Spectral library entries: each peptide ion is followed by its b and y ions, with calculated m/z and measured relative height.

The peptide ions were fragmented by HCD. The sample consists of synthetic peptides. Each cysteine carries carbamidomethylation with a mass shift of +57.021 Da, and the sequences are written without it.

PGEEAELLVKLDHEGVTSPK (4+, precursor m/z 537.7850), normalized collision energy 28
147.11,18 = y1;
155.08,19 = b2;
244.17,34 = y2;
284.12,17 = b3;
331.20,16 = y3;
404.22,4 = y11+++;
413.17,24 = b4;
427.72,16 = y8++;
432.25,18 = y4;
437.24,11 = y12+++;
474.94,6 = y13+++;
477.92,31 = b13+++;
484.20,20 = b5;
485.24,5 = y9++;
512.63,34 = y14+++;
520.93,48 = b14+++;
531.31,6 = y5;
533.79,56 = b10++;
539.94,17 = b15+++;
541.78,32 = y10++;
579.32,20 = y16+++;
588.34,72 = y6;
605.82,72 = y11++;
606.65,6 = b17+++;
613.25,72 = b6;
622.34,19 = y17+++;
635.66,16 = b18+++;
647.85,26 = b12++;
655.36,100 = y12++;
665.35,5 = y18+++;
684.36,72 = y19+++;
711.90,67 = y13++;
716.38,24 = b13++;
717.38,44 = y7;
726.33,51 = b7;
768.44,36 = y14++;
832.96,16 = y15++;
839.41,28 = b8;
854.44,10 = y8;
868.48,23 = y16++;
933.00,11 = y17++;
969.46,6 = y9;
1082.55,11 = y10

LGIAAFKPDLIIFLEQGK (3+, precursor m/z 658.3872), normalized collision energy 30
147.11,16 = y1;
171.11,23 = b2;
204.13,10 = y2;
284.20,22 = b3;
332.19,19 = y3;
461.24,32 = y4;
573.34,11 = b6;
574.32,49 = y5;
700.91,15 = y12++;
701.43,13 = b7;
721.39,100 = y6;
774.45,11 = y13++;
809.96,21 = y14++;
834.47,65 = y7;
845.48,80 = y15++;
913.51,12 = b9;
930.54,47 = y17++;
1026.60,61 = b10;
1139.68,43 = b11;
1252.77,10 = b12;
1272.72,52 = y11

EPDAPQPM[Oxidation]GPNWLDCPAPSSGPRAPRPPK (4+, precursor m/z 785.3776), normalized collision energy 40
147.11,21 = y1;
171.11,10 = y3++;
227.10,19 = b2;
244.17,42 = y2;
249.16,8 = y4++;
341.22,35 = y3;
413.17,9 = b4;
497.32,25 = y4;
623.85,37 = y12++;
638.28,15 = b6;
659.37,10 = y13++;
665.41,8 = y6;
707.90,100 = y14++;
787.91,91 = y15++;
845.43,57 = y16++;
901.97,19 = y17++;
995.01,9 = y18++

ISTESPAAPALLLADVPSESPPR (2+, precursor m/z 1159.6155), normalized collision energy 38
175.12,7 = y1;
201.12,6 = b2;
272.17,2 = y2;
369.22,30 = y3;
456.26,38 = y4;
585.30,2 = y5;
672.33,4 = y6;
686.34,3 = b7;
757.37,2 = b8;
769.38,46 = y7;
868.45,100 = y8;
983.48,17 = y9;
1054.52,22 = y10;
1167.60,22 = y11;
1280.68,19 = y12;
1393.77,8 = y13;
1464.81,4 = y14;
1561.86,64 = y15;
1632.90,7 = y16;
1703.93,3 = y17;
1800.99,9 = y18

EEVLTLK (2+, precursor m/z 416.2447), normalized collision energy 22
147.11,16 = y1;
237.67,1 = y4++;
259.09,8 = b2;
260.20,24 = y2;
287.20,19 = y5++;
351.72,1 = y6++;
358.16,1 = b3;
361.24,100 = y3;
471.24,1 = b4;
474.33,79 = y4;
572.29,1 = b5;
573.40,50 = y5;
702.44,3 = y6

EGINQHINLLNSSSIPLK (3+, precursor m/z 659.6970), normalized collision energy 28
147.11,16 = y1;
187.07,3 = b2;
260.20,5 = y2;
300.16,5 = b3;
357.25,100 = y3;
423.24,3 = y8++;
453.73,37 = b8++;
470.33,5 = y4;
510.27,40 = b9++;
557.37,11 = y5;
566.81,7 = b10++;
623.83,10 = b11++;
644.40,21 = y6;
667.35,5 = b12++;
679.32,10 = b6;
718.42,8 = y13++;
731.43,39 = y7;
792.40,6 = b7;
839.47,7 = y15++;
845.47,92 = y8;
906.44,18 = b8;
958.56,13 = y9;
1019.53,27 = b9;
1132.61,9 = b10;
1185.68,7 = y11

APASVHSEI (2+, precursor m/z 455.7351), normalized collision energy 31
132.10,13 = y1;
169.10,43 = b2;
240.13,8 = b3;
261.14,3 = y2;
420.22,100 = y8++;
485.24,30 = y4;
584.30,7 = y5;
671.34,26 = y6;
742.37,66 = y7;
839.43,15 = y8

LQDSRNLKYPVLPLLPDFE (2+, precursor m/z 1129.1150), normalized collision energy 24
295.13,3 = y2;
507.21,56 = y4;
620.29,11 = y5;
714.40,8 = b12++;
762.93,5 = b13++;
819.47,17 = b14++;
827.44,5 = b7;
830.43,68 = y7;
876.01,100 = b15++;
924.54,3 = b16++;
943.51,13 = y8;
951.03,32 = y16++;
955.53,18 = b8;
982.05,51 = b17++;
1008.54,5 = y17++;
1055.59,15 = b18++;
1118.60,55 = b9;
1139.63,32 = y10;
1302.70,11 = y11;
1314.72,13 = b11;
1427.80,61 = b12;
1543.88,4 = y13;
1637.94,8 = b14;
1751.02,24 = b15

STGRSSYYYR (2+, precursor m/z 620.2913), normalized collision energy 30
175.12,100 = y1;
189.09,27 = b2;
338.18,8 = y2;
402.21,22 = b4;
489.24,11 = b5;
501.25,22 = y3;
664.31,12 = y4;
739.34,21 = b7;
751.34,27 = y5;
838.37,71 = y6;
902.40,60 = b8;
1065.46,53 = b9

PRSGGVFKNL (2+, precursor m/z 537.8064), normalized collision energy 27
132.10,10 = y1;
246.14,39 = y2;
254.16,5 = b2;
351.19,2 = b7++;
374.24,18 = y3;
415.24,39 = b8++;
455.24,4 = b5;
472.26,98 = b9++;
521.31,7 = y4;
554.30,41 = b6;
701.37,88 = b7;
821.45,3 = y8;
829.47,100 = b8

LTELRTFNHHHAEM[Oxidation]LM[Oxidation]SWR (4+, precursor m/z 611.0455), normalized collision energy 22
175.12,3 = y1;
215.14,27 = b2;
298.14,4 = y4++;
361.20,4 = y2;
428.20,5 = y6++;
448.23,21 = y3;
486.58,6 = b12+++;
489.55,3 = y11+++;
492.72,4 = y7++;
529.60,20 = b13+++;
556.80,5 = b9++;
578.61,37 = b14+++;
596.77,15 = y9++;
616.31,28 = b15+++;
625.33,6 = b10++;
662.31,8 = y15+++;
665.32,34 = b16+++;
693.85,11 = b11++;
700.00,15 = y16+++;
708.35,11 = y5;
729.37,5 = b12++;
743.01,100 = y17+++;
776.70,68 = y18+++;
793.89,12 = b13++;
867.41,15 = b14++

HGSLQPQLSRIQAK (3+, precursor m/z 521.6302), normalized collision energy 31
147.11,70 = y1;
195.09,36 = b2;
218.15,28 = y2;
262.13,14 = b5++;
282.12,14 = b3;
395.20,44 = b4;
520.81,97 = y9++;
523.26,100 = b5;
552.80,17 = b10++;
584.84,11 = y10++;
609.34,12 = b11++;
620.32,11 = b6;
673.37,39 = b12++;
684.90,29 = y12++;
702.43,32 = y6;
708.89,31 = b13++;
713.41,73 = y13++;
1040.62,39 = y9

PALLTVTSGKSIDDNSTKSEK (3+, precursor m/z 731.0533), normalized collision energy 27
147.11,10 = y1;
169.10,56 = b2;
282.18,54 = b3;
363.19,4 = y3;
395.27,21 = b4;
496.31,7 = b5;
612.29,8 = y11++;
704.85,11 = y13++;
748.37,20 = y14++;
793.41,10 = y7;
798.89,37 = y15++;
848.42,40 = y16++;
898.95,100 = y17++;
955.49,59 = y18++;
1012.03,56 = y19++;
1047.55,18 = y20++;
1223.57,8 = y11